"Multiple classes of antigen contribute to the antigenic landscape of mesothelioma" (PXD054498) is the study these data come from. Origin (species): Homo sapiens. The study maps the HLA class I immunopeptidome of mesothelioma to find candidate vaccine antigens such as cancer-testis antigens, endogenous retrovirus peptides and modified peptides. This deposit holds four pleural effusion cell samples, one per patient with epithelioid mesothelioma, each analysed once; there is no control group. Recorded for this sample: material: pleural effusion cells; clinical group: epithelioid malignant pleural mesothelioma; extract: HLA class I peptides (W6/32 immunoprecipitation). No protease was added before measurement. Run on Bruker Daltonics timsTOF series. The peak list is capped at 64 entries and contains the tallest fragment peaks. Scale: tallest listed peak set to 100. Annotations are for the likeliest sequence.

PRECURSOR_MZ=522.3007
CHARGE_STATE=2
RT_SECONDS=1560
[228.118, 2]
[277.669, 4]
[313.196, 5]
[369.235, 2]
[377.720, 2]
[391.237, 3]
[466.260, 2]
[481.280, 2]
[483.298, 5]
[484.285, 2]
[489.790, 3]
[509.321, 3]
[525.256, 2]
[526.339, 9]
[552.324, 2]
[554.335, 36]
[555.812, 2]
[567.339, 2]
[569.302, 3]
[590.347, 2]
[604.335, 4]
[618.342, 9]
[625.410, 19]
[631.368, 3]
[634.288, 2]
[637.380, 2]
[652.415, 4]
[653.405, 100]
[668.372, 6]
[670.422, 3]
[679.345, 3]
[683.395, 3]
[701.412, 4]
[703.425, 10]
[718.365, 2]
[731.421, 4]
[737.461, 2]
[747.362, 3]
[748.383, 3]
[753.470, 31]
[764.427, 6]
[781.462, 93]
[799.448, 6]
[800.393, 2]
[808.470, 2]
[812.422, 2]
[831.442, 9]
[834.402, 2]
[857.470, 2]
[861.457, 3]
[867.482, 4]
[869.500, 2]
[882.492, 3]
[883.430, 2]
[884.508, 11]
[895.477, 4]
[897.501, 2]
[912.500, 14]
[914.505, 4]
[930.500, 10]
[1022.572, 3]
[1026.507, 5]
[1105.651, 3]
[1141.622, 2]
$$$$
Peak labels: 831.44 is y(7); 930.50 is y(8); 483.30 is b(4); 554.34 is b(5); 277.67 is b(5)++; 653.41 is b(6); 781.46 is b(7); 391.24 is b(7)++; 912.50 is b(8); 764.43 is b(7)-NH3; 895.48 is b(8)-NH3; 526.34 is a(5); 625.41 is a(6); 753.47 is a(7); 884.51 is a(8)
Top candidate: IVRNAVQML [0.99]
Modifications: none
Monoisotopic mass: 1042.5957 Da
Precursor mass error: -8.5 ppm
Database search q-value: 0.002
Protein: 3'-5' RNA helicase YTHDC2 (YTHDC2, Q9H6S0)
Position in protein: 805-813